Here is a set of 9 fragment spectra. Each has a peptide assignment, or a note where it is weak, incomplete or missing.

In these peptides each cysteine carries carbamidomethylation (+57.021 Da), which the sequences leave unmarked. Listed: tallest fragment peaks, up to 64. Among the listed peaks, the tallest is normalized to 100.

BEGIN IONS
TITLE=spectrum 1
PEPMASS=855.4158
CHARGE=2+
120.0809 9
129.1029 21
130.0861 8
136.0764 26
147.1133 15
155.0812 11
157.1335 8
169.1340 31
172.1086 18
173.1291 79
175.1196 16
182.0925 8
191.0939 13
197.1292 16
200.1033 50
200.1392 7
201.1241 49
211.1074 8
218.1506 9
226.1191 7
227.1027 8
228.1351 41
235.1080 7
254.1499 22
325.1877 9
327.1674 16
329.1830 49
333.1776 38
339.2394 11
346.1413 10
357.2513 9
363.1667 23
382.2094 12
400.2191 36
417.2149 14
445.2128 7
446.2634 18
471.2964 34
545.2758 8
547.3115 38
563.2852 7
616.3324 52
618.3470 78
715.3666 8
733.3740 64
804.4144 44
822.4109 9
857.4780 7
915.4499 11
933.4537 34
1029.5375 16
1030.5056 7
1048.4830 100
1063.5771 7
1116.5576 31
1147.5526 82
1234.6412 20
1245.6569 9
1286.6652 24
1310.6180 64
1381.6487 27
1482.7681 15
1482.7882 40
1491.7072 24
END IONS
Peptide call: TVQAYVDEAN[+0.9840]ATLGEK
Chance of being right: 0.99
Next best: none
Modified residues: deamidation on N10; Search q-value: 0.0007
Fragment ions: [(129.1029, "y1-H2O"), (130.0861, "y1-NH3"), (136.0764, "immonium Y"), (147.1133, "y1"), (172.1086, "internal QA-CO"), (173.1291, "a2"), (200.1033, "internal QA"), (200.1392, "internal VQ-CO"), (201.1241, "b2"), (228.1351, "internal VQ"), (235.1080, "internal AY"), (329.1830, "b3"), (333.1776, "y3"), (363.1667, "internal QAY"), (382.2094, "b4-H2O"), (400.2191, "b4"), (446.2634, "y4"), (545.2758, "b5-H2O"), (547.3115, "y5"), (563.2852, "b5"), (618.3470, "y6"), (715.3666, "y7-H2O"), (733.3740, "y7"), (804.4144, "y8"), (915.4499, "y9-H2O"), (933.4537, "y9"), (1048.4830, "y10"), (1147.5526, "y11"), (1310.6180, "y12"), (1381.6487, "y13"), (1491.7072, "y14-H2O")]

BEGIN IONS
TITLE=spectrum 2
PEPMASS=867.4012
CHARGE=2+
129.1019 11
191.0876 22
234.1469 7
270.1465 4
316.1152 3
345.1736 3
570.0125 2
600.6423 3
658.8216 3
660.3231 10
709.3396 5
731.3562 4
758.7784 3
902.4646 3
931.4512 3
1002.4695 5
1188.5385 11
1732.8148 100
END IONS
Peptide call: AEDTKGEAAEAPAEESK isolated at M+1
Chance of being right: 0.99
Next best: none
Modified residues: none; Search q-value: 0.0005
Fragment ions: [(129.1019, "y1-H2O"), (234.1469, "y2"), (316.1152, "b3"), (345.1736, "y3-H2O"), (658.8216, "y13++"), (660.3231, "y6"), (709.3396, "y14++"), (731.3562, "y7"), (931.4512, "y9"), (1002.4695, "y10"), (1188.5385, "y12")]

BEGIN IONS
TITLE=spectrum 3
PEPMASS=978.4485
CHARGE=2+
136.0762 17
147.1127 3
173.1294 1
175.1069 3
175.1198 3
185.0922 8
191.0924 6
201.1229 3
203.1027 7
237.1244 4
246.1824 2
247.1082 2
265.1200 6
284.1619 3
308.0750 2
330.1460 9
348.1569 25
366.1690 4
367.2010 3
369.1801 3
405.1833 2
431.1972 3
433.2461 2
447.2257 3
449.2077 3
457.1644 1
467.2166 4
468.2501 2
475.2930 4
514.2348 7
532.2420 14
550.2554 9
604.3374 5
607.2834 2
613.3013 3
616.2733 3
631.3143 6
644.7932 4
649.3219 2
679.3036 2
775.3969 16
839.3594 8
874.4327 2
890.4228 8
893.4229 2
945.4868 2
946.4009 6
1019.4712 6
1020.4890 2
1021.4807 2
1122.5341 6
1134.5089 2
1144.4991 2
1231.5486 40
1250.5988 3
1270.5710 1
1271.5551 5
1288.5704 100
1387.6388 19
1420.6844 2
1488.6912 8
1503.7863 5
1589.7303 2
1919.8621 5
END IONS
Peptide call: TTYTTVGPDEDGNEQTVK isolated at M+1
Chance of being right: 0.99
Next best: none
Modified residues: none; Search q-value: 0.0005
Fragment ions: [(136.0762, "immonium Y"), (147.1127, "y1"), (173.1294, "internal TV-CO"), (175.1069, "a2"), (185.0922, "b2-H2O"), (201.1229, "internal TV"), (203.1027, "b2"), (237.1244, "internal TY-CO"), (246.1824, "y2"), (247.1082, "internal TY-H2O"), (265.1200, "internal TY"), (348.1569, "b3-H2O"), (366.1690, "b3"), (369.1801, "internal VGPD"), (449.2077, "b4-H2O"), (467.2166, "b4"), (475.2930, "y4"), (550.2554, "b5-H2O"), (604.3374, "y5"), (616.2733, "y11++"), (644.7932, "y12++"), (649.3219, "b6-H2O"), (775.3969, "y7"), (890.4228, "y8"), (1019.4712, "y9"), (1134.5089, "y10"), (1231.5486, "y11"), (1270.5710, "y12-H2O"), (1271.5551, "y12-NH3"), (1288.5704, "y12"), (1387.6388, "y13"), (1488.6912, "y14"), (1589.7303, "y15")]

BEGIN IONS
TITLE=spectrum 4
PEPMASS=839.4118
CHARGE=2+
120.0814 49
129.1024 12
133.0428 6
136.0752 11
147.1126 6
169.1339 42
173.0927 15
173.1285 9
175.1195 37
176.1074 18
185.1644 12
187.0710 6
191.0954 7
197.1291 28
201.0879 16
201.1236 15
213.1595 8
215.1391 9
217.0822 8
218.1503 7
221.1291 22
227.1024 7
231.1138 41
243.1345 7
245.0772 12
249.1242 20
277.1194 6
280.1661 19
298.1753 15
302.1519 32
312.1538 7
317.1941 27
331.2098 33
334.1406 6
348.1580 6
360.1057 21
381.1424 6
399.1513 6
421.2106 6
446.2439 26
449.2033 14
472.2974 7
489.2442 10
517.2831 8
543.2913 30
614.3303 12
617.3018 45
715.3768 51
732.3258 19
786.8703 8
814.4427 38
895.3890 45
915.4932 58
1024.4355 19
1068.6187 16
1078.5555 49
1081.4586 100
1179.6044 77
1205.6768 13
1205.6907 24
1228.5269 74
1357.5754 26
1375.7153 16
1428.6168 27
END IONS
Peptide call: DGEPVTYTVTAPDGVR isolated at M+1
Chance of being right: 0.99
Next best: none
Modified residues: none; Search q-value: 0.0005
Fragment ions: [(136.0752, "immonium Y"), (175.1195, "y1"), (280.1661, "internal PVT-H2O"), (298.1753, "internal PVT"), (331.2098, "y3"), (381.1424, "b4-H2O"), (399.1513, "b4"), (543.2913, "y5"), (614.3303, "y6"), (715.3768, "y7"), (814.4427, "y8"), (915.4932, "y9"), (1078.5555, "y10"), (1179.6044, "y11"), (1375.7153, "y13")]

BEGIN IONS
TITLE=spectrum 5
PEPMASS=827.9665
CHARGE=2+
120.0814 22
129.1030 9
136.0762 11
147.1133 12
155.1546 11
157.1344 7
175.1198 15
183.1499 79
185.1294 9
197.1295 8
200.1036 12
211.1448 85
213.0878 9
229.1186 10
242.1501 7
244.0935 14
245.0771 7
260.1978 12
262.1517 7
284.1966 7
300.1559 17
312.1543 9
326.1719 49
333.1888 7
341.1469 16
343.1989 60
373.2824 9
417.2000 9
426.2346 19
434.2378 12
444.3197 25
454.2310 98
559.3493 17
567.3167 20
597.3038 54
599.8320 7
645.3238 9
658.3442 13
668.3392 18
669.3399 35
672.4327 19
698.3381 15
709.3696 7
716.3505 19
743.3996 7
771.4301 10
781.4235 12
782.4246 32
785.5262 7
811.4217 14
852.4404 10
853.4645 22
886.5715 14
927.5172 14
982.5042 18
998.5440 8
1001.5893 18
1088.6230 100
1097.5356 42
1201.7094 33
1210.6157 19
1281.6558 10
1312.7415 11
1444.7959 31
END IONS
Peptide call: [+26.0157]-IADQISDTILDALLK
Chance of being right: 0.85
Next best: none
Modified residues: an acetaldehyde adduct on the N-terminus; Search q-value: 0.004
Fragment ions: [(129.1030, "y1-H2O"), (147.1133, "y1"), (157.1344, "internal AL-CO"), (183.1499, "a2"), (185.1294, "internal AL"), (211.1448, "b2"), (229.1186, "internal LD"), (242.1501, "internal QI"), (244.0935, "internal DQ"), (260.1978, "y2"), (300.1559, "internal LDA"), (326.1719, "b3"), (373.2824, "y3"), (417.2000, "internal ISDT"), (426.2346, "a4"), (444.3197, "y4"), (454.2310, "b4"), (559.3493, "y5"), (567.3167, "b5"), (672.4327, "y6"), (886.5715, "y8"), (1001.5893, "y9"), (1088.6230, "y10"), (1201.7094, "y11"), (1312.7415, "y12-NH3"), (1444.7959, "y13")]

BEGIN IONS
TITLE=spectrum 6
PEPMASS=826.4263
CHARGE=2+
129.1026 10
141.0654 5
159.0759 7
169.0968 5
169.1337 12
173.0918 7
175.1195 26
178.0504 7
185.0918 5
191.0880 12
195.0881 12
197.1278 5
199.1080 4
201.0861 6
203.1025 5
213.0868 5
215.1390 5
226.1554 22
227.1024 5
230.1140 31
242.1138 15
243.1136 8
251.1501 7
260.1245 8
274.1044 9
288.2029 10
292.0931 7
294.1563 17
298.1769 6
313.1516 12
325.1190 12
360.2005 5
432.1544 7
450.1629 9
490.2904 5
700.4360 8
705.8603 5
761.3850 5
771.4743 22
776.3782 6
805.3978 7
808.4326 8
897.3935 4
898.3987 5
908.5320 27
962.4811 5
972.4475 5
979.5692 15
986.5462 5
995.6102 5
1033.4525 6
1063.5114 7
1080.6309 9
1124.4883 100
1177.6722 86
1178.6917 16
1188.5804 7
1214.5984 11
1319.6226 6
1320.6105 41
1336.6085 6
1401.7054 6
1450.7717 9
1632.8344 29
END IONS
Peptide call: EATGDPTAHAEVLAIR isolated at M+1
Chance of being right: 0.99
Next best: none
Modified residues: none; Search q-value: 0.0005
Fragment ions: [(173.0918, "a2"), (175.1195, "y1"), (201.0861, "b2"), (230.1140, "internal ATG"), (274.1044, "internal TGD"), (288.2029, "y2"), (490.2904, "y9++"), (700.4360, "y6"), (771.4743, "y7"), (908.5320, "y8"), (979.5692, "y9"), (1080.6309, "y10"), (1177.6722, "y11"), (1450.7717, "y14")]

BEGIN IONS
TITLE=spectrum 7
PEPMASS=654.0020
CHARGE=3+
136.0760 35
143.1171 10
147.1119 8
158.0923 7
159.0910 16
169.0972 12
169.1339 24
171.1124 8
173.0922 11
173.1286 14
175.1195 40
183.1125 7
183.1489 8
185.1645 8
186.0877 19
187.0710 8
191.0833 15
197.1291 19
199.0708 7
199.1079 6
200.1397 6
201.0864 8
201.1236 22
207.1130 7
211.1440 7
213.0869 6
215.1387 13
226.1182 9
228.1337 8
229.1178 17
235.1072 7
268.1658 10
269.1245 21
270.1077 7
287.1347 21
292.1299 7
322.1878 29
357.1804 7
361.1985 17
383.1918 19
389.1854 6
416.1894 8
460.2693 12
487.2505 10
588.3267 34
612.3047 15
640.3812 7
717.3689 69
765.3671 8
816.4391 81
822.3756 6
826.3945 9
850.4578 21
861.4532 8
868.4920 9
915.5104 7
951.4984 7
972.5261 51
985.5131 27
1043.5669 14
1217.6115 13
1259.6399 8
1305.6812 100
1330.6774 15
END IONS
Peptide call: ANTFPVADTAGVVEQVWR
Chance of being right: 0.99
Next best: none
Modified residues: none; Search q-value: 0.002
Fragment ions: [(143.1171, "internal VA-CO"), (158.0923, "a2"), (159.0910, "immonium W"), (169.1339, "internal PV-CO"), (171.1124, "internal VA"), (173.0922, "internal TA"), (175.1195, "y1"), (186.0877, "b2"), (187.0710, "internal AD"), (197.1291, "internal PV"), (200.1397, "internal QV-CO"), (201.1236, "internal VE-CO"), (228.1337, "internal QV"), (229.1178, "internal VE"), (268.1658, "internal PVA"), (269.1245, "b3-H2O"), (270.1077, "b3-NH3"), (287.1347, "b3"), (357.1804, "internal VEQ"), (361.1985, "y2"), (383.1918, "internal PVAD"), (416.1894, "b4-H2O"), (460.2693, "y3"), (588.3267, "y4"), (717.3689, "y5"), (816.4391, "y6"), (915.5104, "y7"), (972.5261, "y8"), (1043.5669, "y9"), (1259.6399, "y11"), (1330.6774, "y12")]

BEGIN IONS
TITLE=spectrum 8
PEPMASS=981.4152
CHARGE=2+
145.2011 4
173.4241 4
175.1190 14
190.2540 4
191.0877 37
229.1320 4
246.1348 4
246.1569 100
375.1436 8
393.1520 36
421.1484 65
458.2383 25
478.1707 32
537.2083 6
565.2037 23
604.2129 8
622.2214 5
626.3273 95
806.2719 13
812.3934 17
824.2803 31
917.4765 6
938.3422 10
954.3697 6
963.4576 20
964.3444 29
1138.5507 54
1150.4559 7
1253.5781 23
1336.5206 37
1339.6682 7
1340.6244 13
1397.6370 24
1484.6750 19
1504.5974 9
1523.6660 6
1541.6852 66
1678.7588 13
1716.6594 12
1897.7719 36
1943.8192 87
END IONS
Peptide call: EN[-17.0265]GHGSGSDGTPAGEPAPDAR
Chance of being right: 0.70
Next best: none
Fragment ions: [(175.1190, "y1"), (229.1320, "y2-NH3"), (246.1569, "y2"), (393.1520, "a4"), (421.1484, "b4"), (458.2383, "y4"), (478.1707, "b5"), (537.2083, "a6"), (565.2037, "b6"), (604.2129, "b7-H2O"), (622.2214, "b7"), (626.3273, "y6"), (806.2719, "b9-H2O"), (812.3934, "y8"), (824.2803, "b9"), (963.4576, "y10-NH3"), (964.3444, "b11-H2O"), (1138.5507, "y12"), (1150.4559, "b13"), (1253.5781, "y13"), (1336.5206, "b15"), (1340.6244, "y14"), (1397.6370, "y15"), (1484.6750, "y16"), (1504.5974, "b17"), (1523.6660, "y17-H2O"), (1541.6852, "y17"), (1678.7588, "y18"), (1716.6594, "b19")]

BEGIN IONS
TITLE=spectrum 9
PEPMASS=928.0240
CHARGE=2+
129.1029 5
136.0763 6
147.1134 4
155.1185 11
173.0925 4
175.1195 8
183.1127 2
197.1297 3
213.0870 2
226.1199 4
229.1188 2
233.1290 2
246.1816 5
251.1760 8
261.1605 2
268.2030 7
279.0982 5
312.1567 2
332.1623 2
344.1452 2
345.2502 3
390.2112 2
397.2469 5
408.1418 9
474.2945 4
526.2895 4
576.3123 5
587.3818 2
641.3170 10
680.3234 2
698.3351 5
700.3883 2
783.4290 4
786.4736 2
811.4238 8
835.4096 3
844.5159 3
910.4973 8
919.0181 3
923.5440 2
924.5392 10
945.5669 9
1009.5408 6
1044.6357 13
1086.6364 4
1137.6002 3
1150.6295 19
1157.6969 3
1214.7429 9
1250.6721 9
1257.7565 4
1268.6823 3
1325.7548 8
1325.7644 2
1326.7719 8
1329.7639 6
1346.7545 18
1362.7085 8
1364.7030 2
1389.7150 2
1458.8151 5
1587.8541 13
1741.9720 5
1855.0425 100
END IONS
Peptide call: [+26.0157]-IKEEDGIVTGTVIEVVK
Chance of being right: 0.85
Next best: none
Modified residues: an acetaldehyde adduct on the N-terminus; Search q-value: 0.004
Fragment ions: [(129.1029, "y1-H2O"), (147.1134, "y1"), (246.1816, "y2"), (251.1760, "b2-NH3"), (268.2030, "b2"), (345.2502, "y3"), (397.2469, "b3"), (474.2945, "y4"), (526.2895, "b4"), (587.3818, "y5"), (641.3170, "b5"), (680.3234, "b6-H2O"), (698.3351, "b6"), (783.4290, "a7"), (811.4238, "b7"), (844.5159, "y8"), (910.4973, "b8"), (919.0181, "precursor-H2O++"), (945.5669, "y9"), (1044.6357, "y10"), (1214.7429, "y12"), (1250.6721, "b12-H2O"), (1268.6823, "b12"), (1329.7639, "y13"), (1458.8151, "y14"), (1587.8541, "y15"), (1855.0425, "precursor")]

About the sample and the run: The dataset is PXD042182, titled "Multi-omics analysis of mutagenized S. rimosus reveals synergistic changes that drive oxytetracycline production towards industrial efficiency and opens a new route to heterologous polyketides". Organism: Streptomyces rimosus subsp. rimosus. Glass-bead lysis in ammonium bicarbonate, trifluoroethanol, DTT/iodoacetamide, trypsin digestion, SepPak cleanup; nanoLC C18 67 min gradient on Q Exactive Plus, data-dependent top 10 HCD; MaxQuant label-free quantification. Digestion enzyme: trypsin. Charge deconvolution was applied to those fragments whose charge was readable.